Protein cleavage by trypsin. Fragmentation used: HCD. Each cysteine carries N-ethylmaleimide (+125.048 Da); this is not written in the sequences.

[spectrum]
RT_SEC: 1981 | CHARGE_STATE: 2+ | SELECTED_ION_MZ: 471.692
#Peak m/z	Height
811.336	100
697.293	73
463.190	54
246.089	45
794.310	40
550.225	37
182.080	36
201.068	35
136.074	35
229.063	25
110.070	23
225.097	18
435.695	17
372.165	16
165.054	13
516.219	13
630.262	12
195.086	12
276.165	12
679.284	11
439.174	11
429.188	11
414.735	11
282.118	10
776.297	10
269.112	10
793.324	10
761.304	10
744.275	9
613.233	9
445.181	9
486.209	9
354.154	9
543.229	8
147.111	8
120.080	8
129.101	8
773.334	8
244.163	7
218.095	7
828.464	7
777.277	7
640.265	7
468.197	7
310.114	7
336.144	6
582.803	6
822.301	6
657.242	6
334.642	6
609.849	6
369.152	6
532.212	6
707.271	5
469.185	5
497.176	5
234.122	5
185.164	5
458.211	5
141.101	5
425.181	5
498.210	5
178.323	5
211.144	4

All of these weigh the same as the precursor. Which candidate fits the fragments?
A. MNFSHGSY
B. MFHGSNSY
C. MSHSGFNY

Answer: A

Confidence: 0.99
Fragment assignments: 182.080 -> y1 +Y | 269.112 -> y2 +S | 463.190 -> y4 +HG | 550.225 -> y5 +S | 697.293 -> y6 +F | 811.336 -> y7 +N | 246.089 -> b2 +MN | 761.304 -> b7 | 445.181 -> y4-H2O | 532.212 -> y5-H2O | 679.284 -> y6-H2O | 793.324 -> y7-H2O | 794.310 -> y7-NH3 | 229.063 -> b2-NH3 | 657.242 -> b6-NH3 | 744.275 -> b7-NH3 | 218.095 -> a2 | 195.086 -> int(HG) | 225.097 -> int(SH) | 282.118 -> int(SHG) | 354.154 -> int(FSH-H2O) | 369.152 -> int(SHGS) | 372.165 -> int(FSH) | 429.188 -> int(FSHG) | 486.209 -> int(NFSH) | 110.070 -> immonium H | 120.080 -> immonium F | 136.074 -> immonium Y